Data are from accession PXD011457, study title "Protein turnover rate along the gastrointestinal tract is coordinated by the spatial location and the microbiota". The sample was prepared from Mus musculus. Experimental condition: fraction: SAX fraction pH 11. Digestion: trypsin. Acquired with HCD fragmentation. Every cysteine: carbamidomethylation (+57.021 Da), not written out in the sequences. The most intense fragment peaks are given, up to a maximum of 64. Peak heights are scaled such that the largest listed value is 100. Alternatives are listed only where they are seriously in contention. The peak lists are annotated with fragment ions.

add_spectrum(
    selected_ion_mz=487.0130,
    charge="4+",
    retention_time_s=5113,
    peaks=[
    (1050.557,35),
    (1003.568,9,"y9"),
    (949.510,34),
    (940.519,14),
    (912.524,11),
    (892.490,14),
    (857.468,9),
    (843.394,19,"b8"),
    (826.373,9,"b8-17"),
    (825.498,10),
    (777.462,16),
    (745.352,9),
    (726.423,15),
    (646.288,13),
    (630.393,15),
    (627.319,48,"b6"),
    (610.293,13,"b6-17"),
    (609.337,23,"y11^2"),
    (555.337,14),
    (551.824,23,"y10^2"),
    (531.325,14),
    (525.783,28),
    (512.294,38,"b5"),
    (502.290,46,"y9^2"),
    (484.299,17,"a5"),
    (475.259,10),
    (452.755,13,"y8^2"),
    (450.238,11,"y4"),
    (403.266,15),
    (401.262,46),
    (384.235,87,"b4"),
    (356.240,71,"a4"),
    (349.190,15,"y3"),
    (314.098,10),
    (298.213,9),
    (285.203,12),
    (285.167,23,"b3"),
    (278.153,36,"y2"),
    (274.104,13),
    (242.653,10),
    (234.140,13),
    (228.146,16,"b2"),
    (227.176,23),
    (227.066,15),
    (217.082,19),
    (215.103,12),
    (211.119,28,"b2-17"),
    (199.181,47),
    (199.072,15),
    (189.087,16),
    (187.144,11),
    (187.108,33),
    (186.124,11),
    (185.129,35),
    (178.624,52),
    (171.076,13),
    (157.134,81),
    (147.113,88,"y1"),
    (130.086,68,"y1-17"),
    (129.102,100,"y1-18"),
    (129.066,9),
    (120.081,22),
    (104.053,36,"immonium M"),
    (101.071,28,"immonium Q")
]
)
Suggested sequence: ARGVQDTDVVNRLATAMK, confident
Formula: C80H141N27O27S | Theoretical neutral mass: 1944.0211 Da | Precursor error: +0.9 ppm | Cleavages seen: 13 of 17 | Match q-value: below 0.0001 | Measured neutral mass: 1944.023 Da
Another precursor seems to contribute: ALLLTGDFVQAGKK, charge 3, m/z 487.62; its peaks: 185.129 [b2] | 298.213 [b3] | 403.266 [y4] | 531.325 [y5] | 630.393 [y6] | 777.462 [y7] | 892.490 [y8] | 949.510 [y9] | 1050.557 [y10]